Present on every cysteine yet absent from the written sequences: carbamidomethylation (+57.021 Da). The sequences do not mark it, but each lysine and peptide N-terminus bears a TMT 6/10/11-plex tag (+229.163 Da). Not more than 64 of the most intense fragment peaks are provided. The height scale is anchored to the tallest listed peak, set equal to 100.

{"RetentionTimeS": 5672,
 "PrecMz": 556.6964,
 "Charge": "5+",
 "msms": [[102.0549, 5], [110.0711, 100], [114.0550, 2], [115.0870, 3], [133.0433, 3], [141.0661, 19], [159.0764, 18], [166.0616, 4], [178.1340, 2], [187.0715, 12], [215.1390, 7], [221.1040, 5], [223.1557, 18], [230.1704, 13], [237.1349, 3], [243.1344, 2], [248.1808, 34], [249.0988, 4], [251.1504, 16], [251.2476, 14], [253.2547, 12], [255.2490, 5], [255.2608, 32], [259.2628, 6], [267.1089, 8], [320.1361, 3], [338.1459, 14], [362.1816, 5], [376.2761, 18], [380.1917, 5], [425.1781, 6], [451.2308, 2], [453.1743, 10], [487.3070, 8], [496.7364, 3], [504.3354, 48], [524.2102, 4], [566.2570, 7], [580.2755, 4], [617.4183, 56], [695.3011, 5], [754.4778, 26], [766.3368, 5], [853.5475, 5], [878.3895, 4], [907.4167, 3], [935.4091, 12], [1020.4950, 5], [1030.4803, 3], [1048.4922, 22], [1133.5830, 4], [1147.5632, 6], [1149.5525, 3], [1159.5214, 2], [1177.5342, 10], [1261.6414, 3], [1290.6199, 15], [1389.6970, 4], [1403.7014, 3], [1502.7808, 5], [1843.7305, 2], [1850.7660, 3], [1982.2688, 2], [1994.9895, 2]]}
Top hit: ADAEHLELGCASNSEIVHLQK
Confidence: 90%
Matched intensity: 47%; Backbone bonds with an ion: 6 of 20; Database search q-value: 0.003; Observed mass: 2778.446 Da; Peptide ends: one end was not made by the enzyme; Order not shown by the fragments: A1-E15
Matched peaks:
102.0549 immonium E
110.0711 immonium H
133.0433 immonium C(cam)
230.1704 tag ion
320.1361 int AEH-H2O
338.1459 int AEH
362.1816 int EHL-H2O
376.2761 y1
380.1917 int EHL
451.2308 int AEHL
453.1743 int DAEH
487.3070 y2-NH3
504.3354 y2
617.4183 y3
754.4778 y4
853.5475 y5
907.4167 b15++

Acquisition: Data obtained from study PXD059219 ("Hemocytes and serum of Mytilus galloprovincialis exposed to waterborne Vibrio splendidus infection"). Organism of origin: Mytilus galloprovincialis. Proteins were digested with trypsin. Instrument: LTQ Orbitrap Elite.